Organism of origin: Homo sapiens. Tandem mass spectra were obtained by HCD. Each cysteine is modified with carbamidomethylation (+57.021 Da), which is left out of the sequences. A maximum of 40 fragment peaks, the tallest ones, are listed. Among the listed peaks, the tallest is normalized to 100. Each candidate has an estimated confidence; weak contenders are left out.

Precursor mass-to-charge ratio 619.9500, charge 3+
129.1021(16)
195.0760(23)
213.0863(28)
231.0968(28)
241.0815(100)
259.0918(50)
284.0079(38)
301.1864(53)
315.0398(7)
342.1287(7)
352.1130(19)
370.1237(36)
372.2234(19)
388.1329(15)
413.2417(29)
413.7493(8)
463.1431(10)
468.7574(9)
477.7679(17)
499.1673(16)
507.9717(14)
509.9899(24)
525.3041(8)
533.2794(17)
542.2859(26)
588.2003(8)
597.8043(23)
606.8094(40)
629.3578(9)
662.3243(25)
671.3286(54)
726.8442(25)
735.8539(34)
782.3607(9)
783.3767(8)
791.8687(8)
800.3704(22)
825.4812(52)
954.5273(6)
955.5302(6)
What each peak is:
m/z 129.10: y1-H2O
m/z 231.10: a2
m/z 241.08: b2-H2O
m/z 259.09: b2
m/z 301.19: y3
m/z 370.12: b3-H2O
m/z 372.22: y4
m/z 388.13: b3
m/z 413.24: y8^2+
m/z 468.76: y9-H2O^2+
m/z 477.77: y9^2+
m/z 499.17: b4-H2O
m/z 525.30: internal PVKEA
m/z 533.28: y10-H2O^2+
m/z 542.29: y10^2+
m/z 597.80: y11-H2O^2+
m/z 606.81: y11^2+
m/z 629.36: y6
m/z 662.32: y12-H2O^2+
m/z 671.33: y12^2+
m/z 726.84: y13-H2O^2+
m/z 735.85: y13^2+
m/z 800.37: y14^2+
m/z 825.48: y8
m/z 954.53: y9
m/z 955.53: y9 M+1
ID: EEEEEEEEPVKEAPGK (90%)
Modified residues: none | Error: +6.4 ppm | Explained intensity: 78% | Cleavages seen: 10 of 15 | Protein match: Nucleolin (NCL, P19338) | Taxon: Homo sapiens | Precursor neutral mass: 1856.828 Da